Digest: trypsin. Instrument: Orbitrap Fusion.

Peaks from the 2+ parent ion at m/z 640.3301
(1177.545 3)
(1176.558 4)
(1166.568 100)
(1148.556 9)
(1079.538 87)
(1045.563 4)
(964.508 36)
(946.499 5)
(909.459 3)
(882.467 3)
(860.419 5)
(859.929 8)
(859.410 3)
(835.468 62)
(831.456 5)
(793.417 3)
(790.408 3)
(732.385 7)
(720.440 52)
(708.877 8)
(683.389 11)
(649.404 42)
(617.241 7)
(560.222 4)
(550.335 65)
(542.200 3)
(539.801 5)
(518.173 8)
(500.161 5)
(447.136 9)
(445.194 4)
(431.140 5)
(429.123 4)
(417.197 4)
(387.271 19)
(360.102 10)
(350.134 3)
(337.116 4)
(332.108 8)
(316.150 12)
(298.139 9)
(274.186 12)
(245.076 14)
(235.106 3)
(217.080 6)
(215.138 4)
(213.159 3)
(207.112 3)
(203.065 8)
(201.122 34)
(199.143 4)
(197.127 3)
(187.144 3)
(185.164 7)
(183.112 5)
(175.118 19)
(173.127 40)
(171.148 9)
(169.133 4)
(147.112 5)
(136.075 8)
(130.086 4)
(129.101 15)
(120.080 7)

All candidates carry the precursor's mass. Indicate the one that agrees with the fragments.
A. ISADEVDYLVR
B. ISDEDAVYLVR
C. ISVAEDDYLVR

ISDEDAVYLVR, listed as B. b and y ions with a match: 7 for A, 14 for B and 7 for C.

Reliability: 99%
Assigned peaks: imm(Y) 136.075 | a2 173.127 | y1 175.118 | b2-H2O 183.112 | internal LV-CO 185.164 | b2 201.122 | internal SD 203.065 | internal LV 213.159 | internal DE-CO 217.080 | internal DE 245.076 | y2 274.186 | b3-H2O 298.139 | b3 316.150 | internal SDE 332.108 | internal DED 360.102 | y3 387.271 | a4 417.197 | internal DEDA 431.140 | b4 445.194 | internal SDED 447.136 | y4 550.335 | b5 560.222 | y5 649.404 | y6 720.440 | y7 835.468 | y8-H2O 946.499 | y8 964.508 | y9 1079.538 | y10-H2O 1148.556 | y10 1166.568